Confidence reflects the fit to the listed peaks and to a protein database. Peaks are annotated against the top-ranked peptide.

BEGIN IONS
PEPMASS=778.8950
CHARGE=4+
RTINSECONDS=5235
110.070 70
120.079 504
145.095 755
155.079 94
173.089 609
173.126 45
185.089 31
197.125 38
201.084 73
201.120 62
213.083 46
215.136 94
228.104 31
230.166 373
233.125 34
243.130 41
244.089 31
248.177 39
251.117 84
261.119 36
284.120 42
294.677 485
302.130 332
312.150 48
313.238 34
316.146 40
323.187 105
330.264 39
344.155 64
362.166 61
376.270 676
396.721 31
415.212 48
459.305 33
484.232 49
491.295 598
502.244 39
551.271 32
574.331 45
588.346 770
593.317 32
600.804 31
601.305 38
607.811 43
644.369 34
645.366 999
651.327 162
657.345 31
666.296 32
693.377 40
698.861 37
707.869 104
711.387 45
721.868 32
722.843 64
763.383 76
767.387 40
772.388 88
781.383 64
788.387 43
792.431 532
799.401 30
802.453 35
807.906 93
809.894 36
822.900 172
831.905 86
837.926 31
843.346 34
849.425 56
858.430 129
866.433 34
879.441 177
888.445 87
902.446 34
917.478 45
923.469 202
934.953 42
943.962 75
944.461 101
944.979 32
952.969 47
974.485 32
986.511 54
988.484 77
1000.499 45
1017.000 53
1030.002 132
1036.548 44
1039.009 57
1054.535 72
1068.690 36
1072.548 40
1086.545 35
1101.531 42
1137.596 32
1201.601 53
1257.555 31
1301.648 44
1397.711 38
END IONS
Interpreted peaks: 376.270 = y1 +K(tmt), 491.295 = y2 +D, 588.346 = y3 +P, 294.677 = y3++, 645.366 = y4 +G, 323.187 = y4++, 792.431 = y5 +F, 396.721 = y5++, 923.469 = y6 +M, 1036.548 = y7 +I, 1137.596 = y8 +T, 1397.711 = y10 +PY, 173.089 = b2 +TA, 302.130 = b3 +E, 415.212 = b4 +L, 502.244 = b5 +S, 1257.555 = b11, 807.906 = b12++ +K(tmt), 858.430 = b13++ +T, 988.484 = b15++ +PY, 1039.009 = b16++ +T, 155.079 = b2-H2O, 284.120 = b3-H2O, 484.232 = b5-H2O, 799.401 = b12-NH3++, 849.425 = b13-H2O++, 1030.002 = b16-H2O++, 1086.545 = b17-H2O++, 145.095 = a2, 173.126 = internal LS-CO, 185.089 = internal PD-CO, 197.125 = internal TI-H2O, 201.084 = internal AE, 201.120 = internal LS, 213.083 = internal PD, 215.136 = internal TI, 233.125 = internal PY-CO, 243.130 = internal EL, 244.089 = internal DQ, 261.119 = internal PY, 316.146 = internal SLD, 344.155 = internal TPY-H2O, 362.166 = internal TPY, 459.305 = internal K(tmt)T, 574.331 = internal DK(tmt)T, 711.387 = internal HDK(tmt)T, 110.070 = Imm-H, 120.079 = Imm-F, 230.166 = tag ion
Sequences that fit:
1. TAELSLDQFHDK(tmt)TPYTIMFGPDK(tmt) | 99%
Modifications: a TMT 6/10/11-plex tag on K12 and a TMT 6/10/11-plex tag on K23
Precursor error: -15.5 ppm
Matched intensity: 76%
Backbone bonds with an ion: 15 of 22
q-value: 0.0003
Protein's organism: Mus musculus
Neutral mass: 3111.551 Da
Order taken from the database: T1-A2, L6-D11, P14-Y15

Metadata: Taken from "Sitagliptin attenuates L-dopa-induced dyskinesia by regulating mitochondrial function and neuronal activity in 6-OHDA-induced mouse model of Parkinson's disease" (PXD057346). The sample was taken from Mus musculus. Peptides were generated by digestion with trypsin. Fragmentation: HCD; instrument: Orbitrap Exploris 240.